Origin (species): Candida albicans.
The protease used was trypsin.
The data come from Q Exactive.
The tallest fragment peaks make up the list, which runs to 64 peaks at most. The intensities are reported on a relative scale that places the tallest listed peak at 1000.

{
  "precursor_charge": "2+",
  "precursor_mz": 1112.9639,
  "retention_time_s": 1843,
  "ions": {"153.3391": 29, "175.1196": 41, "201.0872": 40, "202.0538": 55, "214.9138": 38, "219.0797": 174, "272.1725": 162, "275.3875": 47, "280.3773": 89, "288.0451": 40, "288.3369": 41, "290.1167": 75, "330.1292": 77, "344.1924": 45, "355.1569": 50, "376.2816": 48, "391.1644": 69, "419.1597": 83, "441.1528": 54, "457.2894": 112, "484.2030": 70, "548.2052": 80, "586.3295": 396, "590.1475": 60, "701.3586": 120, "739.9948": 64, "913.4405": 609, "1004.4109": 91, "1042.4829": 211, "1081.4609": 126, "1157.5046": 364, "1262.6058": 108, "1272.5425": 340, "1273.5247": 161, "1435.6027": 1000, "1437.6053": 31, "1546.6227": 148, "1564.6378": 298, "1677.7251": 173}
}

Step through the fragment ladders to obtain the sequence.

Precursor m/z 1112.9639, charge 2+, neutral mass 2223.913 Da.

The y series goes from the C-terminus, and its starting value is water plus a proton (19.018):
y1 175.1196: +156.1018 = R
y2 272.1725: +97.0529 = P
y4 457.2894: +185.1169 = a gap that fits G + K (order open)
y5 586.3295: +129.0401 = E
y6 701.3586: +115.0291 = D
y8 913.4405: +212.0819 = a gap that fits D + P (order open)
y9 1042.4829: +129.0424 = E
y10 1157.5046: +115.0217 = D
y11 1272.5425: +115.0379 = D
y12 1435.6027: +163.0602 = Y
y13 1564.6378: +129.0351 = E
y14 1677.7251: +113.0873 = L/I
Final y -> MH+: 547.20 = an open gap

Beginning at a proton (1.007), read the b ions from the N-terminus:
b2 219.0797: +218.0724 = a gap that fits A + M(+15.99), or M + S (order open)
b3 290.1167: +71.0370 = A
b4 419.1597: +129.0430 = E
b5 548.2052: +129.0455 = E

So far the sequence reads [gap 218.0724]AEELEYDDE[gap 212.0819]DE[gap 185.1169]PR, with masses in place of the unread parts. Any L could be I.

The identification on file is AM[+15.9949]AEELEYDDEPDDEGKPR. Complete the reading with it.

- AM[+15.9949]: calculated 218.073, observed 218.0724
- PD: calculated 212.080, observed 212.0819
- GK: calculated 185.116, observed 185.1169
Peptide mass: 2223.911 Da (calculated).

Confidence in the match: high
Peaks accounted for: 175.1196 [y1], 201.0872 [internal-AE], 219.0797 [b2], 272.1725 [y2], 290.1167 [b3], 330.1292 [internal-AEE], 391.1644 [a4], 419.1597 [b4], 457.2894 [y4], 484.2030 [b5-CH4SO], 548.2052 [b5], 586.3295 [y5], 701.3586 [y6], 913.4405 [y8], 1042.4829 [y9], 1157.5046 [y10], 1272.5425 [y11], 1435.6027 [y12], 1546.6227 [y13-H2O], 1564.6378 [y13], 1677.7251 [y14]